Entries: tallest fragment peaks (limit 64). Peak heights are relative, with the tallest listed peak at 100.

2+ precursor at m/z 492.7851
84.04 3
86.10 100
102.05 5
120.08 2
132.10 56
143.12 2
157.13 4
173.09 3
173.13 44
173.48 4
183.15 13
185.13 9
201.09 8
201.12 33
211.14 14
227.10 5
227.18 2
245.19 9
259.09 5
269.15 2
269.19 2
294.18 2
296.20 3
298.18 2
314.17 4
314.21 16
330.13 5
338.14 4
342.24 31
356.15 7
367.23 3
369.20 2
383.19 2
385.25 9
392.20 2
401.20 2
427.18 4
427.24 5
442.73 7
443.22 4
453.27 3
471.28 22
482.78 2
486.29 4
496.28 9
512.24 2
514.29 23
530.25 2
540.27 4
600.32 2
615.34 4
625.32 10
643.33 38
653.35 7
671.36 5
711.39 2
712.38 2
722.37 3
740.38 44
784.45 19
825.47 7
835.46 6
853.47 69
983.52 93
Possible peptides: {"SLLAEEPLL": "very strong"}
Error: +1.8 ppm
Matched intensity: 83%
Bonds covered: 7 of 8
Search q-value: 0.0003
Taxon: Homo sapiens
Precursor neutral mass: 983.556 Da
Order not shown by the fragments: S1-L2
Matched peaks: imm(E-H2O) 84.04, imm(L/I) 86.10, imm(E) 102.05, y1 132.10, internal LA-CO 157.13, internal AE-CO 173.09, a2 173.13, internal PL-CO 183.15, internal LA 185.13, internal AE 201.09, b2 201.12, internal PL 211.14, internal EP 227.10, y2-H2O 227.18, y2 245.19, internal EE 259.09, b3-H2O 296.20, internal LAE 314.17, b3 314.21, internal AEE 330.13, internal EEP-H2O 338.14, y3 342.24, internal EEP 356.15, b4-H2O 367.23, b4 385.25, internal AEEP 427.18, internal LAEE 443.22, y4-H2O 453.27, y4 471.28, a5 486.29, b5-H2O 496.28, b5 514.29, y5 600.32, a6 615.34, b6-H2O 625.32, b6 643.33, y6-H2O 653.35, y6 671.36, a7 712.38, b7-H2O 722.37, b7 740.38, y7 784.45, a8 825.47, b8-H2O 835.46, b8 853.47

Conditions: Source organism: Homo sapiens. Recorded for this sample: run type: fraction series; strain: SK-N-MC expressing HLA-A*02:01; material: cells; health: Ewing sarcoma; treatment: untreated; extract: HLA class I peptides (bb7.2 immunoprecipitation); fraction: 1. The workflow contained no protease digestion step. Recorded on Orbitrap Fusion.